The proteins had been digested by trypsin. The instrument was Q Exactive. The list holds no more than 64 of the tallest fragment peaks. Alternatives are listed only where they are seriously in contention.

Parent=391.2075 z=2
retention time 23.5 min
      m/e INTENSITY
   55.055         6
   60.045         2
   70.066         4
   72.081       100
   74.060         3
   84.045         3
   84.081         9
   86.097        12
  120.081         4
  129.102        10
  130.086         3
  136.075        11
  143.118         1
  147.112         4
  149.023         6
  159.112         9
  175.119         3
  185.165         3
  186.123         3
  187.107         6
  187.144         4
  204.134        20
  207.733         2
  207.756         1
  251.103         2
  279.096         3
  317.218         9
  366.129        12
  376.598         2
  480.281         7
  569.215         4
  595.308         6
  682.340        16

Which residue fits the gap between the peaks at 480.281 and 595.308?
Measured gap 115.027 versus residue mass 115.027: a match to aspartate (D).

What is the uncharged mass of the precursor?
Take the m/z, subtract 1.00728, multiply what remains by 2, and you get 780.400 Da.

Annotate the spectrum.
147.112 [y1 +K], 204.134 [y2 +G], 317.218 [y3 +I], 480.281 [y4 +Y], 595.308 [y5 +D], 682.340 [y6 +S], 187.107 [b2 +VS], 129.102 [y1-H2O], 130.086 [y1-NH3], 186.123 [y2-H2O], 159.112 [a2], 251.103 [int(DY-CO)], 279.096 [int(DY)], 366.129 [int(SDY)], 60.045 [Imm-S], 72.081 [Imm-V], 84.081 [Imm-K-NH3], 86.097 [Imm-L/I], 136.075 [Imm-Y]

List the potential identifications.
1) VSDYIGK | 99%